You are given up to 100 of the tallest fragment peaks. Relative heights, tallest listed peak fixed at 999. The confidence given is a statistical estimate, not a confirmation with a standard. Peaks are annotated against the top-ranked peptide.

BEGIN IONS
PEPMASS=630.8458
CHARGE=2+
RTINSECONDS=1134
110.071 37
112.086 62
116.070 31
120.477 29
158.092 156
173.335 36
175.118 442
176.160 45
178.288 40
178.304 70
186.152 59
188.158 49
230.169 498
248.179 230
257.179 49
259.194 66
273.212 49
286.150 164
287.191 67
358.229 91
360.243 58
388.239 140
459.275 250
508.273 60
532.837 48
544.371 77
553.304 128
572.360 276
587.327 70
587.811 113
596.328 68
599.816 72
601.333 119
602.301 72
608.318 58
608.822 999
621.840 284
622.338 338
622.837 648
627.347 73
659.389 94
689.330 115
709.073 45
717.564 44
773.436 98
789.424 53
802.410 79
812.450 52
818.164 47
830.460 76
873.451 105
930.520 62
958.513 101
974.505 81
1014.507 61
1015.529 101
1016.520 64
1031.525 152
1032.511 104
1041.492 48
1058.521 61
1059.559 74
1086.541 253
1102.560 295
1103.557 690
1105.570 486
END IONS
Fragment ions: 112.086 immonium R-NH3, 158.092 y1-NH3, 175.118 y1, 230.169 cleaved tag, 259.194 a1, 286.150 y3-NH3, 287.191 b1, 360.243 a2, 388.239 b2, 459.275 b3, 572.360 b4, 602.301 y6, 621.840 prec-H2O^2, 622.338 prec-NH3^2, 659.389 b5, 689.330 y7, 773.436 b6, 802.410 y8, 812.450 b7-H2O, 830.460 b7, 873.451 y9, 930.520 a8, 958.513 b8, 974.505 y10, 1015.529 b9
ID: (+229.16)-GTALSNGQGAR
ID confidence: secure
Modified residues: a TMT 6/10/11-plex tag on the N-terminus; Share of listed intensity explained: 40%; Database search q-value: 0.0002; Measured neutral mass: 1259.677 Da; Residues whose order the peaks leave open: none

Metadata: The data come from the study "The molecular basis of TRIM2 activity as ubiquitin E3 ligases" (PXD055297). Species in the dataset: Homo sapiens and Mus musculus. Sample conditions: method: TMT isobaric labelling, high pH reversed-phase fractionation, nanoLC-MS/MS DDA; fraction: fraction 7. Digestion protease: trypsin. The fragmentation method was HCD.